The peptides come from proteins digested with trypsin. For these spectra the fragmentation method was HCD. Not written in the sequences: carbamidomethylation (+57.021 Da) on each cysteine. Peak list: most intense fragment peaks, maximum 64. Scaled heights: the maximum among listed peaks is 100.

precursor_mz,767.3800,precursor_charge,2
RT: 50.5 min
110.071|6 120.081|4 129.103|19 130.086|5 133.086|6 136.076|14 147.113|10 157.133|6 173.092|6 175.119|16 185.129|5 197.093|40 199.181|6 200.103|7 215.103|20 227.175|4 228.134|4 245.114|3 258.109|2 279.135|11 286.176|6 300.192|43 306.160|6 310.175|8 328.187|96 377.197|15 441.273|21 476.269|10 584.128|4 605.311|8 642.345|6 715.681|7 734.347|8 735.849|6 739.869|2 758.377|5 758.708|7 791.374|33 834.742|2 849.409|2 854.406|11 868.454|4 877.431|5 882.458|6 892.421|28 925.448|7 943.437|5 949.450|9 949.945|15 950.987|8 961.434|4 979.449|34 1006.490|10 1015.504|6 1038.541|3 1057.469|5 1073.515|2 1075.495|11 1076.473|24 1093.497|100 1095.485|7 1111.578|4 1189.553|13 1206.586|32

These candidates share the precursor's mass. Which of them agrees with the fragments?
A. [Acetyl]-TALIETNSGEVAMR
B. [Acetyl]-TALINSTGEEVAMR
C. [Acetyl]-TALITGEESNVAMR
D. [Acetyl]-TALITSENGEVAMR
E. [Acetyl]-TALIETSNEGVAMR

Answer B: [Acetyl]-TALINSTGEEVAMR.

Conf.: fairly high, 90%
Fragment matches: 175.12 -> y(1) | 306.16 -> y(2) | 377.20 -> y(3) | 476.27 -> y(4) | 605.31 -> y(5) | 734.35 -> y(6) | 791.37 -> y(7) | 892.42 -> y(8) | 979.45 -> y(9) | 1093.50 -> y(10) | 1206.59 -> y(11) | 215.10 -> b(2) | 328.19 -> b(3) | 441.27 -> b(4) | 642.35 -> b(6) | 961.43 -> y(9)-H2O | 1075.50 -> y(10)-H2O | 1076.47 -> y(10)-NH3 | 1189.55 -> y(11)-NH3 | 197.09 -> b(2)-H2O | 310.18 -> b(3)-H2O | 300.19 -> a(3) | 758.38 -> precursor-H2O²⁺ | 157.13 -> internal AL-CO | 185.13 -> internal AL | 199.18 -> internal LI-CO | 227.18 -> internal LI | 228.13 -> internal IN